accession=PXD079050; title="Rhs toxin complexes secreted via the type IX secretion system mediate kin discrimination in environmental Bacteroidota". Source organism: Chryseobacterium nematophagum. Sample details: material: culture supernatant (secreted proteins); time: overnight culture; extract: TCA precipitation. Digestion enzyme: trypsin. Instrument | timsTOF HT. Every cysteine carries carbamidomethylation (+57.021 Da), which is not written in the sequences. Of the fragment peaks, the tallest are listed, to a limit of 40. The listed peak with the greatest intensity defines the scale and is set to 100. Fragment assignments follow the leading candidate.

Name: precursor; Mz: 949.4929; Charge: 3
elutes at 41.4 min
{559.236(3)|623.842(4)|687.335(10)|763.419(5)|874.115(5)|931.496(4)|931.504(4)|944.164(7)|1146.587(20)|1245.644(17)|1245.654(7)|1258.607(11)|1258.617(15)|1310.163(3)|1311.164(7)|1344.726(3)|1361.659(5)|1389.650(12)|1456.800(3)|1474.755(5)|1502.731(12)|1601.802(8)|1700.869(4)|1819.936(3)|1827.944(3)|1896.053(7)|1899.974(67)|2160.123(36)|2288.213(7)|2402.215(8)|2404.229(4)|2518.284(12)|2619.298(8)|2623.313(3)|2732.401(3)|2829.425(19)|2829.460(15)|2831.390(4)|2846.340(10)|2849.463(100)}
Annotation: {"y8+": 931.496, "y11+": 1146.587, "y12+": 1245.654, "y13+": 1344.726, "y20+": 2160.123, "y21+": 2288.213, "y23+": 2518.284, "y24++": 1310.163, "y25+": 2732.401, "b5+": 559.236, "b6+": 687.335, "b11+": 1258.607, "b12+": 1389.650, "b13+": 1502.731, "b14+": 1601.802, "b15+": 1700.869, "a12+": 1361.659}
Possible sequences:
#1 NITDDKPFVNNMIVVGASTNKNDALR: probable
Formula: C121H200N36O41S
Bonds covered: 11 of 25
Neutral mass: 2845.457 Da